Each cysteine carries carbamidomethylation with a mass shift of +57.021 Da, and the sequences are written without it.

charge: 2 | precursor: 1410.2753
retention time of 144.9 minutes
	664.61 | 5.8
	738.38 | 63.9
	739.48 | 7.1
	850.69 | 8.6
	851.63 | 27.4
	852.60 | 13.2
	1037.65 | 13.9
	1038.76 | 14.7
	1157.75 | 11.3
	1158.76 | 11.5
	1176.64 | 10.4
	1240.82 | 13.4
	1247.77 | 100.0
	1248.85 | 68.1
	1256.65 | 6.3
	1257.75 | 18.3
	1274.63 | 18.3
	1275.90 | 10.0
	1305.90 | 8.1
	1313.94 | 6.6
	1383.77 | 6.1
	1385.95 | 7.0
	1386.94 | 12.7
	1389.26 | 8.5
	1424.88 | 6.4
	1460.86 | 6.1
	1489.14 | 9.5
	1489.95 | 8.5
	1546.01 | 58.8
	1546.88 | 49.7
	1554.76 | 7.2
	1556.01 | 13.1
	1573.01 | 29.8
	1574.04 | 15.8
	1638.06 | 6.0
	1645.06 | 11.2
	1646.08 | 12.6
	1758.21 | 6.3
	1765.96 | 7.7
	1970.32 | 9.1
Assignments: {"738.38": "y7", "739.48": "y7+i", "851.63": "y8", "852.60": "y8+i", "1037.65": "y9", "1157.75": "b10-H2O", "1158.76": "b10-NH3", "1247.77": "y11", "1248.85": "y11+i", "1256.65": "b11-H2O", "1257.75": "b11-NH3", "1274.63": "b11", "1313.94": "b12-H2O", "1385.95": "b13-NH3", "1489.14": "y14", "1489.95": "y14+i", "1546.01": "y15", "1546.88": "y15+i", "1556.01": "b15-NH3", "1573.01": "b15", "1574.04": "b15+i", "1645.06": "y16", "1646.08": "y16+i", "1758.21": "y17", "1765.96": "b17-NH3"}
Candidate: ELELFTNSQLVGAGLPLWLPNGATIR[Label:13C(6)15N(4)] (0.90)
PTMs: a heavy SILAC label on R26
Monoisotopic mass: 2818.5257 Da
Error: +3.7 ppm
Cleavages seen: 8 of 25
Source protein: Threonine--tRNA ligase (thrS, A6QHL6)
Protein positions: 249-274
Residues the ladder does not order: E1-Q9, A13-L15, P16-L17, P20-R26

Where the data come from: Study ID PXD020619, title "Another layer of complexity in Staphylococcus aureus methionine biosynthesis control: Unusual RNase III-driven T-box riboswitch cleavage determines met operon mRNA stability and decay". The sample comes from Staphylococcus aureus subsp. aureus str. Newman. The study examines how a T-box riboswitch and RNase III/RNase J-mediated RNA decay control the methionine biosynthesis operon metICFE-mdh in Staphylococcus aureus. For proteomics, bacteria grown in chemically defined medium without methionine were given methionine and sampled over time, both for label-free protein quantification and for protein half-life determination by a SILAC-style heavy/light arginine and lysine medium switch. Proteins were digested with trypsin. Fragment ions were generated by CID. Fragment tolerance: 0.5 m/z.